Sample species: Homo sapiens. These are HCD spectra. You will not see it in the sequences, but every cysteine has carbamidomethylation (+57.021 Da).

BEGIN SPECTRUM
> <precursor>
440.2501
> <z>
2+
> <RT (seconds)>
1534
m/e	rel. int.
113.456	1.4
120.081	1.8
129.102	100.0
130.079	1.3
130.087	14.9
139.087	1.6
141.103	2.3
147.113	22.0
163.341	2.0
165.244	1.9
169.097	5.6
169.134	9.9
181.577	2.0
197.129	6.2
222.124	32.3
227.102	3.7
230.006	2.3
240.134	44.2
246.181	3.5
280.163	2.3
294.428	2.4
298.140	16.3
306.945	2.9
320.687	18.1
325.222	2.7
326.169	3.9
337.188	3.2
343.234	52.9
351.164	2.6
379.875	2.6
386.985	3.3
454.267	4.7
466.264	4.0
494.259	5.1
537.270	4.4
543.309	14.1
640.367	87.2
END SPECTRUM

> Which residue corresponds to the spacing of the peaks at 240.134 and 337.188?
Gap 97.054: proline (P), residue mass 97.053.

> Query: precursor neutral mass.
Evaluating 2 × (m/z − 1.00728) gives 878.486 Da.

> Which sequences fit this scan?
[Gln->pyro-Glu]-QKPAEPVK
Match confidence: 99%
Runners-up: nothing close

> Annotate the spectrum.
* 129.102 = y1-18
* 130.087 = y1-17
* 141.103 = int. PA-28
* 147.113 = y1
* 169.097 = int. PA
* 169.134 = int. PV-28
* 197.129 = int. PV
* 222.124 = b2-18
* 227.102 = int. EP
* 240.134 = b2
* 246.181 = y2
* 298.140 = int. PAE
* 320.687 = y6^2
* 325.222 = y3-18
* 326.169 = int. EPV
* 337.188 = b3
* 343.234 = y3
* 454.267 = y4-18
* 494.259 = int. PAEPV
* 537.270 = b5
* 543.309 = y5
* 640.367 = y6

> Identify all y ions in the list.
y1, y2, y3, y5 and y6.

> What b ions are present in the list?
b2, b3 and b5.

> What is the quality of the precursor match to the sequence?
The expected m/z is 440.2504, making the error -0.6 ppm.